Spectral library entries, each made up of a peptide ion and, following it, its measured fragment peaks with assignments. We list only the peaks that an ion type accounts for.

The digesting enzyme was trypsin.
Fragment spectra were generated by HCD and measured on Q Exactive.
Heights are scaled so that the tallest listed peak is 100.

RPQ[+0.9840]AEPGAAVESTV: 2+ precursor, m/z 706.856
102.056 -- 14 [Imm-E]
143.082 -- 3 [int AA]
143.118 -- 3 [int AV-CO]
161.092 -- 4 [int ST-CO]
171.077 -- 7 [int ST-H2O]
171.113 -- 11 [int AV]
189.088 -- 19 [int ST]
201.124 -- 15 [y2-H2O]
219.134 -- 27 [y2]
229.118 -- 11 [int VE]
254.163 -- 3 [b2]
288.155 -- 3 [y3-H2O]
298.141 -- 4 [int PQ[+0.9840]A]
300.156 -- 3 [int AVE]
306.166 -- 4 [y3]
404.702 -- 24 [b8²⁺]
435.205 -- 2 [y4]
440.220 -- 48 [b9²⁺]
489.752 -- 21 [b10²⁺]
525.265 -- 2 [int PGAAVE]
554.270 -- 3 [b11²⁺]
583.285 -- 26 [b5]
737.361 -- 4 [b7]
780.397 -- 3 [a8]
808.402 -- 31 [b8]
830.426 -- 4 [y9]
851.435 -- 10 [a9]
879.434 -- 100 [b9]
950.506 -- 14 [a10]
978.503 -- 53 [b10]
1107.545 -- 43 [b11]
1176.562 -- 11 [b12-H2O]
1194.574 -- 13 [b12]
1277.613 -- 3 [b13-H2O]
ID confidence: 95%

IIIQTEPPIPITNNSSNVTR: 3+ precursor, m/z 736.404
101.071 -- 12 [Imm-Q]
102.055 -- 11 [Imm-E]
175.119 -- 24 [y1]
199.181 -- 32 [a2]
227.175 -- 37 [b2]
276.167 -- 11 [y2]
294.181 -- 26 [int PIT-H2O]
308.198 -- 28 [int PPI]
312.193 -- 43 [int PIT]
324.229 -- 21 [int IPI]
468.317 -- 6 [b4]
472.245 -- 6 [y4-NH3]
544.278 -- 11 [y10-H2O²⁺]
569.372 -- 6 [b5]
576.308 -- 23 [y5]
592.808 -- 10 [y11-H2O²⁺]
593.297 -- 23 [y11-NH3²⁺]
601.811 -- 82 [y11²⁺]
663.343 -- 29 [y6]
680.403 -- 26 [b6-H2O]
698.413 -- 43 [b6]
746.398 -- 5 [y14-H2O²⁺]
755.407 -- 35 [y14²⁺]
795.466 -- 23 [b7]
891.427 -- 42 [y8]
974.464 -- 5 [y9-H2O]
975.459 -- 19 [y9-NH3]
992.476 -- 100 [y9]
1005.607 -- 19 [b9]
1105.561 -- 18 [y10]
1184.596 -- 5 [y11-H2O]
1185.580 -- 15 [y11-NH3]
1202.614 -- 87 [y11]
ID confidence: 99%